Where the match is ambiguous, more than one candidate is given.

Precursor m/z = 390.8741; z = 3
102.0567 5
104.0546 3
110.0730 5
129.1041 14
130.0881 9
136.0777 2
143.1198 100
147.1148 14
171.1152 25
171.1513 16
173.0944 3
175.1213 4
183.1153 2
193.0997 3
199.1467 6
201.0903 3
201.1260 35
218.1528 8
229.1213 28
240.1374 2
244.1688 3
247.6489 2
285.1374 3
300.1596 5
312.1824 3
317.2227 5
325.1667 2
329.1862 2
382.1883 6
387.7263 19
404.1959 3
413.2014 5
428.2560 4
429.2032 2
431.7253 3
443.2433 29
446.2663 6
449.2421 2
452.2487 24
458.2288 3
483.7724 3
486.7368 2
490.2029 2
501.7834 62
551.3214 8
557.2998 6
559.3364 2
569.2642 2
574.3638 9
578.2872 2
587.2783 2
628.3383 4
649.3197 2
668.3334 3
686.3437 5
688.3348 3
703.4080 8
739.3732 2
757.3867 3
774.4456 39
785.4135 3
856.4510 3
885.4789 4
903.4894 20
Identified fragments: 147.1148 y(1) | 244.1688 y(2) | 688.3348 y(6) | 413.2014 y(7) 2+ | 486.7368 y(8) 2+ | 199.1467 b(2) | 129.1041 y(1)-H2O | 130.0881 y(1)-NH3 | 404.1959 y(7)-H2O 2+ | 171.1513 a(2) | 110.0730 imm(H)
Matches:
- VVFHTDNNPK, probable
Modifications: none | Monoisotopic mass: 1169.5829 Da | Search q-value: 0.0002 | Protein match: Two-component system activity regulator YycH (yycH, A0AAW9K5I2) | Position in protein: 60-69 | Neutral mass: 1169.600 Da | Residues whose order the peaks leave open: T5-N8
Another precursor seems to contribute: AVVEAEKEVAK (3+, m/z 391.56): 171.1152 b(2) | 218.1528 y(2) | 317.2227 y(3) | 446.2663 y(4) | 574.3638 y(5) | 703.4080 y(6) | 774.4456 y(7) | 856.4510 b(8) | 903.4894 y(8)

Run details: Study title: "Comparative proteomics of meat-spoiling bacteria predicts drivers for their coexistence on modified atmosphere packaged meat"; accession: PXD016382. The proteins underwent trypsin digestion. Spectra were acquired by HCD fragmentation; the instrument was Q Exactive HF-X.